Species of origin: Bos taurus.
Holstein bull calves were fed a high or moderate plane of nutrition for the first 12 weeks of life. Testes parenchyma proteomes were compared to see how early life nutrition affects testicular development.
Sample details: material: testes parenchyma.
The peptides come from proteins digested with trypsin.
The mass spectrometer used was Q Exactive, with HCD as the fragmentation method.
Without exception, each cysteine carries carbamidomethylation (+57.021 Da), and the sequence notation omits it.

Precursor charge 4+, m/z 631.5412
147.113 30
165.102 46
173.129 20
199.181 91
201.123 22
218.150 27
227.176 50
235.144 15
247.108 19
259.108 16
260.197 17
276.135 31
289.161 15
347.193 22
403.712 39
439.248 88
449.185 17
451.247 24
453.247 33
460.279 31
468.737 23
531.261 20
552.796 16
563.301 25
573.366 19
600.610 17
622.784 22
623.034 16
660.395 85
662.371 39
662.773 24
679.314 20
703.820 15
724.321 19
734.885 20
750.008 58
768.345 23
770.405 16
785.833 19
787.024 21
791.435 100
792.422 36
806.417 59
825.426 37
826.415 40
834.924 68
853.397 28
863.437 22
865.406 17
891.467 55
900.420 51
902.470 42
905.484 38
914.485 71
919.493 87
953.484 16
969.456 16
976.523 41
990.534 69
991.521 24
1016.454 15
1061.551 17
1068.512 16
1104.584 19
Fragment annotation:
147.113	y1+ +K
563.301	y4+ +ERM
662.371	y5+ +V
825.426	y6+ +Y
953.484	y7+ +Q
1068.512	y8+ +D
900.420	y15++
600.610	y15+++
750.008	y19+++
276.135	b2+ +FQ
724.321	b6+
785.833	b14++
468.737	y7-NH3++
259.108	b2-NH3+
662.773	b12-H2O++
Candidates, best first: {"FQSSHHPSDMTSLDQYVERMK": 0.90}
Intensity explained: 20%
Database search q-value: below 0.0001
Protein: Endoplasmin (HSP90B1, Q95M18)
Location: 512-532
Protein's organism: Bos taurus
Likely interfering peptide: ILEAHQNVAQMSLIEAK/3 at m/z 632.34, with y2+ 218.150, b2+ 227.176, y3+ 347.193, y4+ 460.279, y6+ 660.395, y7+ 791.435, b7+ 806.417, b8+ 905.484, y8+ 919.493, b9+ 976.523, y9+ 990.534, b10+ 1104.584